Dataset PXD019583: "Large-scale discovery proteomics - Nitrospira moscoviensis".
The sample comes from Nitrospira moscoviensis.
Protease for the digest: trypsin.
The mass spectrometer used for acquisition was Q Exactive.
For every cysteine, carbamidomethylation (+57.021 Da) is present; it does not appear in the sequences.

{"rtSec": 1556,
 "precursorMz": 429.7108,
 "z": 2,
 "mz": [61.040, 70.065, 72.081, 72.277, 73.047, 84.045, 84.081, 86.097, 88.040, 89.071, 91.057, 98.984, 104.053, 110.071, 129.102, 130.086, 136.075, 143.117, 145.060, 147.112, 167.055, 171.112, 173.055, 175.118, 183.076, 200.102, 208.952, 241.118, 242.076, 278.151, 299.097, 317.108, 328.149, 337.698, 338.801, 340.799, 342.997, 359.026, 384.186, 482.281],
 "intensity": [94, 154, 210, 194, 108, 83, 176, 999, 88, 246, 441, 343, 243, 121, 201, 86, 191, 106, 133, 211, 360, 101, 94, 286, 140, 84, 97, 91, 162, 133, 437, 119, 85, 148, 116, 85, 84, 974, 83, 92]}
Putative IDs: {"AQAFYMK": "highly likely"}
Cleavages seen: 3 of 6
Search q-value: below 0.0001
Measured neutral mass: 857.407 Da
Stretches of unproven order: A1-Q2, A3-Y5
Peaks accounted for: 104.05 Imm-M; 147.11 y1; 129.10 y1-18; 136.08 Imm-Y; 84.08 Imm-K-17; 183.08 b2-17; 278.15 y2; 130.09 y1-17; 200.10 b2; 84.05 Imm-Q-17